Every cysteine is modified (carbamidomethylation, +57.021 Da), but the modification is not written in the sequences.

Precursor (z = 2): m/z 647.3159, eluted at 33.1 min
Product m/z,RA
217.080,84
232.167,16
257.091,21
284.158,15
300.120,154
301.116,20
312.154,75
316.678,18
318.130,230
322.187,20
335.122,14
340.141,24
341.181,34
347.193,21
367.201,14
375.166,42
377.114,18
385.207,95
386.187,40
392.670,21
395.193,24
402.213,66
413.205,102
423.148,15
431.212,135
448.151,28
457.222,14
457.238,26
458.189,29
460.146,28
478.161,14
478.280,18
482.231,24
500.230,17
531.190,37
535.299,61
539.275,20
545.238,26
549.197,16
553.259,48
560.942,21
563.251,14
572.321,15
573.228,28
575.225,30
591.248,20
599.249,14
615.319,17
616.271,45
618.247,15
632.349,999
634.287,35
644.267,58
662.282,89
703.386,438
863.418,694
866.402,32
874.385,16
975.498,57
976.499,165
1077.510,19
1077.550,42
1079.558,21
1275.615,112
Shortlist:
#1 TDTICAPGGVFR - 0.99
PTMs: only the fixed ones; Theoretical neutral mass: 1292.6183 Da; Precursor mass error: -0.8 ppm; Bond coverage: 8 of 11; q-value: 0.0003; Source protein: Vitamin B12 receptor (CCNA_01826, A0A0H3C7I0); Residues: 494-505; Precursor neutral mass: 1292.617 Da; Termini: one end was not made by the enzyme
Marked peaks:
y6: 632.349
y8: 863.418
y7: 703.386
b3: 318.130
y9: 976.499
b3-H2O: 300.120
b4: 431.212
b4-H2O: 413.205
b6: 662.282
b2: 217.080
y5: 535.299
b6-H2O: 644.267
int(TIC): 375.166
y10: 1077.550
a6: 634.287
b5-H2O: 573.228
b5: 591.248
y2: 322.187
y10 2+: 539.275
y6 2+: 316.678
y4: 478.280
y6-NH3: 615.319
a5: 563.251

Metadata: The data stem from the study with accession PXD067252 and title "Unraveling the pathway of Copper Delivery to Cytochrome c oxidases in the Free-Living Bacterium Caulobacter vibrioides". Organism(s): Caulobacter vibrioides NA1000. Conditions of this sample: strain: NA1000; material: whole cells. Digestion: trypsin. Measurements were performed with timsTOF Pro as the instrument.